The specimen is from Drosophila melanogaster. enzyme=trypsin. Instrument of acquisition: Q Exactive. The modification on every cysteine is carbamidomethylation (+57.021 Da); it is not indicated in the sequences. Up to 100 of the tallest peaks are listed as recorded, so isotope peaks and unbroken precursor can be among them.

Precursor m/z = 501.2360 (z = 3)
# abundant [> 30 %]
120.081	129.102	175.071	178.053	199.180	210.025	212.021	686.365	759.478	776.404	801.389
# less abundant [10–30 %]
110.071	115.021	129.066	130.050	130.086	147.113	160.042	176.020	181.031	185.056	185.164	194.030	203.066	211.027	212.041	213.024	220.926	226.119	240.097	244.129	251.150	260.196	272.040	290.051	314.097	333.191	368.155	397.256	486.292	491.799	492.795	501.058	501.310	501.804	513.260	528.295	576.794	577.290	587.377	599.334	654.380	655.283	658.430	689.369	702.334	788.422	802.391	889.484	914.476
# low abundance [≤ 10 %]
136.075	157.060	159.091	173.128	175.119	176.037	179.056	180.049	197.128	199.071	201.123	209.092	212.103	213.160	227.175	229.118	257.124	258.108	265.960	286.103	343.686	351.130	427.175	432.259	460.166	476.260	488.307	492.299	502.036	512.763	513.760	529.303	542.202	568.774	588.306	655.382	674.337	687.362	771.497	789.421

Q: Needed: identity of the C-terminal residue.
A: Residue: lysine (K).

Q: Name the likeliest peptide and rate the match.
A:
  DSEQQLDSAMHLK 0.99

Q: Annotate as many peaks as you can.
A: 147.113 y1, 260.196 y2, 397.256 y3, 528.295 y4, 599.334 y5, 686.365 y6, 343.686 y6(2+), 801.389 y7, 914.476 y8, 203.066 b2, 460.166 b4, 129.102 y1-H2O, 130.086 y1-NH3, 512.763 y9-H2O(2+), 513.260 y9-NH3(2+), 576.794 y10-H2O(2+), 185.056 b2-H2O, 314.097 b3-H2O, 175.071 a2, 427.175 SAMH internal, 110.071 imm. H, 513.760 y9-NH3(2+) iso1, 529.303 y4 iso1, 577.290 y10-H2O(2+) iso1, 802.391 y7 iso1

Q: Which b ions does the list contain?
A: b2 and b4.

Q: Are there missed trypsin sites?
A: Zero missed sites.

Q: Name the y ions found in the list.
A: y1, y2, y3, y4, y5, y6, y7 and y8.

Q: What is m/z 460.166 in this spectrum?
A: Ion: b4. m/z: 460.166. Corresponds to the first 4 residues (DSEQ), charge 1+.